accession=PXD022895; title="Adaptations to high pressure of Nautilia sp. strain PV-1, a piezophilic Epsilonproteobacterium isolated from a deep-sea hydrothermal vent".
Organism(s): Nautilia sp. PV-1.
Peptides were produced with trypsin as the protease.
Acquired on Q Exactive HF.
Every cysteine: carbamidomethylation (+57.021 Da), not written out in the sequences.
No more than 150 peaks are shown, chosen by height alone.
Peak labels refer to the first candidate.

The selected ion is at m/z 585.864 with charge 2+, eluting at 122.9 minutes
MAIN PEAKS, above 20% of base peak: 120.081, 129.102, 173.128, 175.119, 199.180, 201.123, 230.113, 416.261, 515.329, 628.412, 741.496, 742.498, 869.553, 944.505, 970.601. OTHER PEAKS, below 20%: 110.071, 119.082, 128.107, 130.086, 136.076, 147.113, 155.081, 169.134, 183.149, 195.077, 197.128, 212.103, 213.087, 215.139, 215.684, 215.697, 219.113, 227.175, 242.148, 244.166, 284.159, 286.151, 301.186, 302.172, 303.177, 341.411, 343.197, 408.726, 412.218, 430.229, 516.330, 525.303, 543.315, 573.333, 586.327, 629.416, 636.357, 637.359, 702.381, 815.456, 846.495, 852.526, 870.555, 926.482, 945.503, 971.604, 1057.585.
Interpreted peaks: 173.13 is a2 | 175.12 is y1 | 197.13 is internal-LT-H2O | 201.12 is b2 | 212.10 is internal-TQ-H2O | 215.14 is internal-LT | 230.11 is internal-TQ | 242.15 is internal-QL | 284.16 is b3-H2O | 286.15 is y2-NH3 | 302.17 is b3 | 303.18 is y2 | 343.20 is internal-LTQ | 412.22 is b4-H2O | 416.26 is y3 | 430.23 is b4 | 515.33 is y4 | 516.33 is y4 13C | 525.30 is b5-H2O | 543.32 is b5 | 628.41 is y5 | 629.42 is y5 13C | 741.50 is y6 | 742.50 is y6 13C | 852.53 is y7-NH3 | 869.55 is y7 | 870.56 is y7 13C | 970.60 is y8 | 971.60 is y8 13C
Candidates, best first:
1. SLTQLIVIQR [very strong, 99%]
Mods: none | Monoisotopic mass: 1169.7132 Da | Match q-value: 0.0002 | Source protein: Flagellar hook protein FlgE (flgE, B9L651)
Likely also present: ILEIEGDIIR, 2+, precursor 585.84. Ions: 227.18 is b2 | 573.33 is y5 | 702.38 is y6 | 815.46 is y7 | 944.51 is y8 | 1057.59 is y9